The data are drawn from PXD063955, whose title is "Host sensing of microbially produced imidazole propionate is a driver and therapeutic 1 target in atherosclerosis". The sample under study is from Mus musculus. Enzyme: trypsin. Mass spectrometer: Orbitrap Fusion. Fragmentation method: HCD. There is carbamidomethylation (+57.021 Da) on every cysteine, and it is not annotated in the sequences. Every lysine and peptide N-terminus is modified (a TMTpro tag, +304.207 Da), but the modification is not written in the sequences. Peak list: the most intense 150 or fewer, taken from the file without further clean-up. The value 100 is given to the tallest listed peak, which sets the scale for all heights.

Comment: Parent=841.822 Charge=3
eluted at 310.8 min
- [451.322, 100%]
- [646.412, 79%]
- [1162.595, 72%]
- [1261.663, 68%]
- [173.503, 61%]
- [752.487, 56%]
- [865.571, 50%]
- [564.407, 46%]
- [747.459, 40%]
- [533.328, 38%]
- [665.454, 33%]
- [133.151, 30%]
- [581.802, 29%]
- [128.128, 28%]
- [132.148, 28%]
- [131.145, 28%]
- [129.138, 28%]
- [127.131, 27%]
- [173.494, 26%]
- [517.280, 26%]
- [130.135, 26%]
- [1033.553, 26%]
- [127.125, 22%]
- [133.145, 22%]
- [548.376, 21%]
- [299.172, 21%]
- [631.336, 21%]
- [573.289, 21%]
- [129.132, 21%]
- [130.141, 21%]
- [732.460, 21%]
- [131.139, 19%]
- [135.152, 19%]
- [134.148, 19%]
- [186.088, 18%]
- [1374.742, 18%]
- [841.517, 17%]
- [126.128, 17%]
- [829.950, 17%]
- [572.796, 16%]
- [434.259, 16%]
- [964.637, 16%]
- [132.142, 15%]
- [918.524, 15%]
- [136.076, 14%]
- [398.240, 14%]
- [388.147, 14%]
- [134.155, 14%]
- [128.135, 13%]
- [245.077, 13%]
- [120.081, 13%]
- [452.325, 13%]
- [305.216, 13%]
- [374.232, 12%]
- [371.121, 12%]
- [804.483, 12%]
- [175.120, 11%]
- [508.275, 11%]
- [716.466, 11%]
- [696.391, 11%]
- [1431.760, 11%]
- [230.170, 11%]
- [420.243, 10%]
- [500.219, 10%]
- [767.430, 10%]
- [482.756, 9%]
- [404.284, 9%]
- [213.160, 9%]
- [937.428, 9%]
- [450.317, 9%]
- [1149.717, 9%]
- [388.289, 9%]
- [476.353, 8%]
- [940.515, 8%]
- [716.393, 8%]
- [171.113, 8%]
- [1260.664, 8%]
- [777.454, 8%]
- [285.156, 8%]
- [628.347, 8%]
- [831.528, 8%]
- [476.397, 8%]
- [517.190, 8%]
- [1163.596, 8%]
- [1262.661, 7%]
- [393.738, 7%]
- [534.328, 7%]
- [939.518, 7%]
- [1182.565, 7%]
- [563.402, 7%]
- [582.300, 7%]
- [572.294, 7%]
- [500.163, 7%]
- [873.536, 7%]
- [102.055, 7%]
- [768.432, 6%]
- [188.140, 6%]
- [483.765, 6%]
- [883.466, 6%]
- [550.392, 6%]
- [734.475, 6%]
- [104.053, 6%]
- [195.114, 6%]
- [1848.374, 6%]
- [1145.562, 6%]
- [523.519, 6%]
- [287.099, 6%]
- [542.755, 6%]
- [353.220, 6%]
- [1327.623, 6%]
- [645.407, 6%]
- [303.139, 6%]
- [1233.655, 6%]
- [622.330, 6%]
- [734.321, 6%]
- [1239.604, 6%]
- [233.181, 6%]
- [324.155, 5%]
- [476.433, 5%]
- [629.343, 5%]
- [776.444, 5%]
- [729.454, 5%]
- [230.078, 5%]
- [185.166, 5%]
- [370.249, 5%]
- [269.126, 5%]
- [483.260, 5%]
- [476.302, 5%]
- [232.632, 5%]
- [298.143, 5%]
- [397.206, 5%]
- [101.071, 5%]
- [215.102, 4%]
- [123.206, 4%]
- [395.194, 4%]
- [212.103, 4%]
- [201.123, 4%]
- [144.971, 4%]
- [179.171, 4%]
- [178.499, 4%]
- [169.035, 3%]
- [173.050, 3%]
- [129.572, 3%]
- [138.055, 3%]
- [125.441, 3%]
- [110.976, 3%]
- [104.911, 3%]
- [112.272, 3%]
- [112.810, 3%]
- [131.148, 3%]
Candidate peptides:
* EVLTGNDEVIGQVLSTLK	0.99
Chemical formula: C99[13C]14H193N23[15N]4O36 | Explained intensity: 62% | Species: Mus musculus
Peak identities: 101.071 = imm. Q, 102.055 = imm. E, 126.128 = reporter ion, 127.125 = reporter ion, 127.131 = reporter ion, 128.128 = reporter ion, 128.135 = reporter ion, 129.132 = reporter ion, 129.138 = reporter ion, 130.135 = reporter ion, 130.141 = reporter ion, 131.139 = reporter ion, 131.145 = reporter ion, 131.148 = reporter ion, 132.142 = reporter ion, 132.148 = reporter ion, 133.145 = reporter ion, 133.151 = reporter ion, 134.148 = reporter ion, 134.155 = reporter ion, 135.152 = reporter ion, 171.113 = internal-IG, 185.166 = internal-VL-CO, 186.088 = internal-GQ, 201.123 = internal-LS, 213.160 = internal-VL, 230.078 = internal-ND, 245.077 = internal-DE, 285.156 = internal-GQV, 287.099 = internal-GND, 299.172 = internal-IGQ, 305.216 = cleaved tag, 388.147 = internal-TGND, 398.240 = internal-VIGQ, 434.259 = b1, 451.322 = y1, 452.325 = y1 M+1, 533.328 = b2, 534.328 = b2 M+1, 564.407 = y2, 646.412 = b3, 665.454 = y3, 729.454 = b4-H2O, 734.475 = y4-H2O, 747.459 = b4, 752.487 = y4, 804.483 = b5, 865.571 = y5, 918.524 = b6, 964.637 = y6, 1033.553 = b7, 1145.562 = b8-NH3, 1149.717 = y8, 1162.595 = b8, 1163.596 = b8 M+1, 1261.663 = b9, 1262.661 = b9 M+1, 1374.742 = b10, 1431.760 = b11